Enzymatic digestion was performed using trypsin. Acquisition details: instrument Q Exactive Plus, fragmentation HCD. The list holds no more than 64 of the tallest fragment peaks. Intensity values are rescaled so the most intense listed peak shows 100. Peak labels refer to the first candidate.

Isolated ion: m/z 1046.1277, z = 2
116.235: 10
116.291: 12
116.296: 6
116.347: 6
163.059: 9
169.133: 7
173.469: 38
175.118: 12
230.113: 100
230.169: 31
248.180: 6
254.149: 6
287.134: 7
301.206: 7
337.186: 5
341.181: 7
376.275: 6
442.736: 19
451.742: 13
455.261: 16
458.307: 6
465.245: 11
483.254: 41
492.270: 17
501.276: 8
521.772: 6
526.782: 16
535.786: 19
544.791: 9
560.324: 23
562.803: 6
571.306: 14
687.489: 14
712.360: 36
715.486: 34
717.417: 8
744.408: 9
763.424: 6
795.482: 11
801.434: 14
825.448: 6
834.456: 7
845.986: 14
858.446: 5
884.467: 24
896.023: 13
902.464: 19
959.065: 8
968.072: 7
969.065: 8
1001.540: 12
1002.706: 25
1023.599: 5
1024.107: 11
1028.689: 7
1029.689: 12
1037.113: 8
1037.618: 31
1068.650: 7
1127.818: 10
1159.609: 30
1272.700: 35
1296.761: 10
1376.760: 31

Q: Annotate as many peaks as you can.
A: 175.118 = y(1) | 230.169 = intact tag | 301.206 = b(1) | 458.307 = y(4) | 687.489 = a(3) | 715.486 = b(3) | 717.417 = b(9)(2+) | 795.482 = y(7) | 845.986 = b(12)(2+) | 896.023 = y(14)(2+) | 959.065 = b(14)(2+) | 1023.599 = y(9) | 1037.113 = prec-H2O(2+) | 1037.618 = prec-NH3(2+) | 1068.650 = b(6) | 1296.761 = b(8) | 1376.760 = y(12)

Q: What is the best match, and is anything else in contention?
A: (tmt)-AGK(tmt)PQQVEHTVGILR
Reliability: very high

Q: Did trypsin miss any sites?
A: No missed sites.

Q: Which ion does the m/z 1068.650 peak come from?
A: m/z 1068.650 is due to b(6), that is, the first 6 residues (AGKPQQ), charge 1+.

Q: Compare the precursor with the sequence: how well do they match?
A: The m/z calculates to 1046.1256, so the error is +2.0 ppm.

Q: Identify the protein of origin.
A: ATP citrate synthase (CTHT_0015970, G0S248, Chaetomium thermophilum), residues 108 to 122.